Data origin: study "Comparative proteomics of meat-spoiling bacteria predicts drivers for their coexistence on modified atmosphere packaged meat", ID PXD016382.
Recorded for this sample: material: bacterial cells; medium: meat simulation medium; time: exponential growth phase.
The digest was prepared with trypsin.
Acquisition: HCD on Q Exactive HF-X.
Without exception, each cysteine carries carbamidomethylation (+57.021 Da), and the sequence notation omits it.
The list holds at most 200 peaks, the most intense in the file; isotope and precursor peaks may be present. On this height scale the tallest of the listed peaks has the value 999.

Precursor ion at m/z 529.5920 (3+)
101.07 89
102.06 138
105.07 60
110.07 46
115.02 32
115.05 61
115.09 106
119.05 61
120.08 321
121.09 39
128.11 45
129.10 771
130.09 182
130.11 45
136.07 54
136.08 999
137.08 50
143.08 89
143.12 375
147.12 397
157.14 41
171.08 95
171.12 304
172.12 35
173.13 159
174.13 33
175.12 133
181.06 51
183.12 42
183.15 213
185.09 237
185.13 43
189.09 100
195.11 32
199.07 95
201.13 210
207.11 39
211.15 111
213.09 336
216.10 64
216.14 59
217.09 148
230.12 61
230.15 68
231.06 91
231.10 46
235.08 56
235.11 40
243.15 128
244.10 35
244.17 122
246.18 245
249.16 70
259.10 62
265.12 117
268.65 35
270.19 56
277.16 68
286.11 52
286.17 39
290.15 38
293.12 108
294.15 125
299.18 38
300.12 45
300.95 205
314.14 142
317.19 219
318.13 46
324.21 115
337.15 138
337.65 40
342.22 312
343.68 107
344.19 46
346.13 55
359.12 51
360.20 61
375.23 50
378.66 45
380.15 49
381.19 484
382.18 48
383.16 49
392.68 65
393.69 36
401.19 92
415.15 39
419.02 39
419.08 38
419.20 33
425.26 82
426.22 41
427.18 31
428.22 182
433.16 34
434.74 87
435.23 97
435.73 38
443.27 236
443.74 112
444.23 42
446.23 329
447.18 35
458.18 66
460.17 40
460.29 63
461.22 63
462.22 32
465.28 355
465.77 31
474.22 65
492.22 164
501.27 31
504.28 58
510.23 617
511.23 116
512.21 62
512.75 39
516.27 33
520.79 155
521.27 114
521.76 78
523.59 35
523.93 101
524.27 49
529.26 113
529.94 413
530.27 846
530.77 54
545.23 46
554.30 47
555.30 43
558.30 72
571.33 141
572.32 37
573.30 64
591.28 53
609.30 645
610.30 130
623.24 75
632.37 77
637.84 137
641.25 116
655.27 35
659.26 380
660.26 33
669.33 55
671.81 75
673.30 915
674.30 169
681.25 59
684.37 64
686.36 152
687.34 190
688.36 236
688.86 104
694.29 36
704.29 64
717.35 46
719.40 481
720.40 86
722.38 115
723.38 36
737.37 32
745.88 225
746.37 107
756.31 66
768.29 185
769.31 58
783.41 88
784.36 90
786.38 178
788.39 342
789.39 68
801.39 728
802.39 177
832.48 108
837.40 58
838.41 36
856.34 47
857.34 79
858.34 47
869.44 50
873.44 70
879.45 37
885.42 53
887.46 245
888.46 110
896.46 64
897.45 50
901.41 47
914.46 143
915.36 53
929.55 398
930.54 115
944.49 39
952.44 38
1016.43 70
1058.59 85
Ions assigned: 147.12 y1 +K | 294.15 y2 +M[+15.9949] | 381.19 y3 +S | 510.23 y4 +E | 673.30 y5 +Y | 337.15 y5^2 | 786.38 y6 +L | 393.69 y6^2 | 901.41 y7 +D | 1016.43 y8 +D | 115.05 b2 +GG | 243.15 b3 +K | 342.22 b4 +V | 443.27 b5 +T | 571.33 b6 +Q | 286.17 b6^2 | 686.36 b7 +D | 343.68 b7^2 | 801.39 b8 +D | 129.10 y1-18 | 130.09 y1-17 | 230.15 y2-64 | 317.19 y3-64 | 446.23 y4-64 | 492.22 y4-18 | 609.30 y5-64 | 722.38 y6-64 | 952.44 y8-64 | 324.21 b4-18 | 425.26 b5-18 | 554.30 b6-17 | 277.16 b6-18^2 | 669.33 b7-17 | 784.36 b8-17 | 392.68 b8-17^2 | 896.46 b9-18 | 897.45 b9-17 | 359.12 int. QDD | 380.15 int. YES | 101.07 imm(Q) | 102.06 imm(E) | 136.08 imm(Y) | 130.11 y1-18+i | 137.08 imm(Y)+i | 337.65 y5^2+i | 511.23 y4+i | 610.30 y5-64+i | 674.30 y5+i | 723.38 y6-64+i | 802.39 b8+i
Likeliest peptide: GGKVTQDDLYESM[+15.9949]K
Chance of being right: 0.99
Mods: oxidation on M13
Chemical formula: C66H107N17O26S
Calculated mass: 1585.7294 Da
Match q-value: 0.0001
Source protein: Foldase protein PrsA (prsA, A0A2R7ZZU4)
Position in protein: 30-43
Organism: Carnobacterium divergens
Precursor neutral mass: 1585.754 Da